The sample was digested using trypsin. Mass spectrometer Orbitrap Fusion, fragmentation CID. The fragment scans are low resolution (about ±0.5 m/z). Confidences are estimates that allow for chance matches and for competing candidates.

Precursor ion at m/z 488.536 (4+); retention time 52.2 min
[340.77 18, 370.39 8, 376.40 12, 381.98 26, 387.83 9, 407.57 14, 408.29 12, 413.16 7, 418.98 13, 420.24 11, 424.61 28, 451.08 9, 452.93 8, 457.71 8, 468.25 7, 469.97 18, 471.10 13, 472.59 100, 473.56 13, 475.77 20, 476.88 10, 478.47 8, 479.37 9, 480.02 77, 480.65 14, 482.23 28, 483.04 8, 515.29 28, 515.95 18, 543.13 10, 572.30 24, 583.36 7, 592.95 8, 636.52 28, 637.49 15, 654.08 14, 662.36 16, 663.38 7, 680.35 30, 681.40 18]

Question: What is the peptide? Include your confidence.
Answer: [+229.1629]-K[+229.1629]INSQNQPTGIHR - very high, 99%

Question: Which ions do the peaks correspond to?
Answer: 340.77 y6 2+, 482.23 y4, 483.04 y4 M+1, 572.30 b6 2+, 583.36 y5, 636.52 b7 2+, 680.35 y6

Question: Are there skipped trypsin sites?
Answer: Uncut after K1; total 1.

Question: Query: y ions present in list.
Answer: y4, y5 and y6.